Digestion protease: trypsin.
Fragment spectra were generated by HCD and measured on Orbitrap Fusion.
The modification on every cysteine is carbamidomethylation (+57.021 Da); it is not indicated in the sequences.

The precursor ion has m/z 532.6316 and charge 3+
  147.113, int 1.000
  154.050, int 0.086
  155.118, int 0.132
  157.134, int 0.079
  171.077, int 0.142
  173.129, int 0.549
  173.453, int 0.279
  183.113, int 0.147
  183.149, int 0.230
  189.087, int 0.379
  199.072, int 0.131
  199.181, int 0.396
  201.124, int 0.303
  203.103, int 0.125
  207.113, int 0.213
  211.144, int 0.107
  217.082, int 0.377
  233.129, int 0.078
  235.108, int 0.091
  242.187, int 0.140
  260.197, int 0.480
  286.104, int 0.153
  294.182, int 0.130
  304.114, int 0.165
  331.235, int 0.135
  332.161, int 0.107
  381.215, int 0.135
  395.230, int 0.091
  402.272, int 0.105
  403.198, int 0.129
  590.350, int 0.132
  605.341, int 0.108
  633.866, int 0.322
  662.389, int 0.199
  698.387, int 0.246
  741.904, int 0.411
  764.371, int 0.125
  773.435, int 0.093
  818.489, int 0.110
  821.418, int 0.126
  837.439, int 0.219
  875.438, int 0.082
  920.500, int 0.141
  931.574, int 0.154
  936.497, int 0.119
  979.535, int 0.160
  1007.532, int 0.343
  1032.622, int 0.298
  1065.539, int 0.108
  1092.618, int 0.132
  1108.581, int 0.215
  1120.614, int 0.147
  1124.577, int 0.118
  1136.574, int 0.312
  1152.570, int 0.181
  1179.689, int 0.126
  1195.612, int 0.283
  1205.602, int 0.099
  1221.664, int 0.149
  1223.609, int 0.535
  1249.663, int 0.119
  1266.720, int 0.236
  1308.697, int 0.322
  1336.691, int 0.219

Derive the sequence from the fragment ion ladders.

With m/z 532.6316 and charge 3+, the precursor has a neutral mass of 1594.873 Da.

Series: y; read from: C-terminus; start: water plus a proton (19.018):
y1 147.113: +128.095 = K
y2 260.197: +113.084 = L/I
y3 331.235: +71.038 = A
y4 402.272: +71.037 = A
y6 662.389: +260.117 = a gap, perhaps L/I + M(+15.99), or P + Y
y7 818.489: +156.100 = R
y8 931.574: +113.085 = L/I
y9 1032.622: +101.048 = T
y10 1179.689: +147.067 = F
y11 1266.720: +87.031 = S
Taking the last y ion from MH+ leaves 329.16 = an unresolved gap

Start at 1.007 (a proton) and follow the b series from the N-terminus:
b2 201.124: +200.117 = a gap, perhaps L/I + S, or T + V
b? 1336.691: +1135.567 = an unresolved gap
Delta (MH+ - H2O - last b): 241.18 = a gap, perhaps K + L/I

b 201.124 plus y 1266.720 differs from the neutral mass plus two protons by 129.04 = E

Combined: {200.117}ESFTLR{260.117}AALK. These steps give only the mass of each gap. I and L are not distinguished.

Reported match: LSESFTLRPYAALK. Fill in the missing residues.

- LS: calculated 200.116, observed 200.117
- PY: calculated 260.116, observed 260.117
Whole peptide: calculated 1594.872 Da, measured 1594.873.

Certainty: very high
Marked peaks: {"147.113": "y1", "173.129": "a2", "183.113": "b2-H2O", "201.124": "b2", "242.187": "y2-H2O", "260.197": "y2", "286.104": "int. SES-H2O", "304.114": "int. SES", "331.235": "y3", "332.161": "int. PYA", "402.272": "y4", "403.198": "int. PYAA", "590.350": "y10^2+", "633.866": "y11^2+", "662.389": "y6", "698.387": "y12^2+", "741.904": "y13^2+", "818.489": "y7", "931.574": "y8", "1032.622": "y9", "1179.689": "y10", "1266.720": "y11", "1308.697": "a12", "1336.691": "b12"}